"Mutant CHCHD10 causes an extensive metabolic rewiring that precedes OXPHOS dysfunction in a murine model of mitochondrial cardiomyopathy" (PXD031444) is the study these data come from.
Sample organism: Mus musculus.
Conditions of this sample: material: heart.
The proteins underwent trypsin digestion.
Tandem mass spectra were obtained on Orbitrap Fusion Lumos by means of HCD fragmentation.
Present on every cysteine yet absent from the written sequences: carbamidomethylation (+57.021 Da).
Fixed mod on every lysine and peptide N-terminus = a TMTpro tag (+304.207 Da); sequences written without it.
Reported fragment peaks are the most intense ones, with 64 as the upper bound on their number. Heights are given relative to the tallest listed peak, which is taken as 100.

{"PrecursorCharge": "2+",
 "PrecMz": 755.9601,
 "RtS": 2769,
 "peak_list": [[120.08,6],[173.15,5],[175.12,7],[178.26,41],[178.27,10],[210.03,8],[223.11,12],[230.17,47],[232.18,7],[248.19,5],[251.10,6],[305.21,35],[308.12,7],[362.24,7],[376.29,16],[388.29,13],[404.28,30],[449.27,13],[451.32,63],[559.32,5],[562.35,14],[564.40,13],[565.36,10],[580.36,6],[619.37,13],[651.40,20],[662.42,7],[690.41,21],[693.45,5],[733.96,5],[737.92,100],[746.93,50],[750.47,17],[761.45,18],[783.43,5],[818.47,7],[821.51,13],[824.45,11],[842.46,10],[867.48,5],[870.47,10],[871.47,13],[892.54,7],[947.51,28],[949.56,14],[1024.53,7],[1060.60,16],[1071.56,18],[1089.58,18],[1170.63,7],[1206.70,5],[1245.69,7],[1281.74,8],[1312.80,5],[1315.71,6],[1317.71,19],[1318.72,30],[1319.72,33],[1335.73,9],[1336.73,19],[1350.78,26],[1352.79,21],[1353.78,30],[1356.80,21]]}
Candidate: GSLGAAGELK 0.99
Mods: only the fixed ones
Elemental formula: C54[13C]14H117N13[15N]4O20
Precursor mass error: +2.9 ppm
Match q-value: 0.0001
Protein: AHNAK nucleoprotein (Ahnak, E9Q616)
Protein positions: 5243-5252
Species: Mus musculus
Precursor neutral mass: 1509.906 Da
Annotation:
305.21 whole tag
362.24 b1
449.27 b2
451.32 y1
562.35 b3
564.40 y2
619.37 b4
662.42 a5
690.41 b5
693.45 y3
750.47 y4
761.45 b6
818.47 b7
821.51 y5
892.54 y6
947.51 b8
949.56 y7
1060.60 b9